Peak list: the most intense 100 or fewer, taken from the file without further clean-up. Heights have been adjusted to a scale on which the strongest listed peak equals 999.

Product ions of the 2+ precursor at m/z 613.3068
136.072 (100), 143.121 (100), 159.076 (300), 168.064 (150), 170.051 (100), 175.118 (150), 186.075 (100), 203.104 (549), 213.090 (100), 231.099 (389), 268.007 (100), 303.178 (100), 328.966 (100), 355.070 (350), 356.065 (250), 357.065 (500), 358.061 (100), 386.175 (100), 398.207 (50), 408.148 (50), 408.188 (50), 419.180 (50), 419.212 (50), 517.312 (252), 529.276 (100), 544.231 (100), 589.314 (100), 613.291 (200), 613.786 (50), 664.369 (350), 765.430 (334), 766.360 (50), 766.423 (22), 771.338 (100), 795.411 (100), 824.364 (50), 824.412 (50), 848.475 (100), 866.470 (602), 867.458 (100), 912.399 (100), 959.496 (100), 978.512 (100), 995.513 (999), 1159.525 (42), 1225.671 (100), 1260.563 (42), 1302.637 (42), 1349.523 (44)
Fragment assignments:
995.513 y8
866.470 y7
203.104 a2
231.099 b2
664.369 y5
765.430 y6
517.312 y4
175.118 y1
213.090 b2-H2O
303.178 y2
544.231 b5-H2O
848.475 y7-H2O
Call: TEETTFTLQR, probability 0.99
Formula: C52H84N14O20 | Calculated mass: 1224.5986 Da | Bonds covered: 7 of 9 | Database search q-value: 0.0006 | Taxon: Cicer arietinum

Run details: Sample species: Cicer arietinum. Phosphoproteome study of chickpea seeds across three sequential developmental phases (nutrient synthesis, accumulation and utilization), spanning the photoheterotrophic developing seed to mature and germinating seeds. TiO2-enriched phosphopeptides from each phase were analysed in triplicate. Proteins were proteolysed with trypsin. Instrument for these spectra: TripleTOF 6600.